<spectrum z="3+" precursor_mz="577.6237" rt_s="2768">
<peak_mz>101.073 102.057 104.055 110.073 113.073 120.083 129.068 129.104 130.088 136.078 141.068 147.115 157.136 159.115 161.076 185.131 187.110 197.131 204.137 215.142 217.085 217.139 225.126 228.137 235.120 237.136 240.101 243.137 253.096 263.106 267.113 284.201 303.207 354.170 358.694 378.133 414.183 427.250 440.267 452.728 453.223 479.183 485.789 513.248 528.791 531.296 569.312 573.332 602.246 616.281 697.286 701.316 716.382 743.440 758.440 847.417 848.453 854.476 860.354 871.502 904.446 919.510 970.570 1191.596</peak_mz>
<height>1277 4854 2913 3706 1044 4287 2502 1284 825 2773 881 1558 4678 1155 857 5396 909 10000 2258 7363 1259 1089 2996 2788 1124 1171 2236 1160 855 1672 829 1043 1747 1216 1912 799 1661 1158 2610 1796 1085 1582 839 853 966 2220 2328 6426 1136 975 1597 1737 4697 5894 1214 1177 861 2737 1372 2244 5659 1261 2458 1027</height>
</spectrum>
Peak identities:
y5: 531.30
y8: 871.50
b2: 267.11
b6: 697.29
b7: 860.35
y8-NH3: 854.48
y8-H2O++: 427.25
imm. E: 102.06
imm. H: 110.07
imm. Y: 136.08
Putative peptide: HESDIDYLNLSAPTR - 0.90
Matched intensity: 16%
Cleavages seen: 4 of 14
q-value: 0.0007
Protein match: PucR family transcriptional regulator ligand-binding domain-containing protein (KIJ12_07870, A0A9Q3SY13)
Position in protein: 196-210
Probable co-eluting peptide: ELEQTYDHVTSVGMFEHVGK/4 at m/z 577.28, with y1 147.12, y2 204.14, b2 243.14, y3 303.21, y4 440.27, y5 569.31, y6 716.38, y7 847.42, y8 904.45, y11 1191.60

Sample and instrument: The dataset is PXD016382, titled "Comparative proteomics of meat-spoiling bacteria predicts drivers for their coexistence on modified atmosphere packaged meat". Proteolysis was carried out with trypsin. The instrument was Q Exactive HF-X, and the fragmentation method was HCD.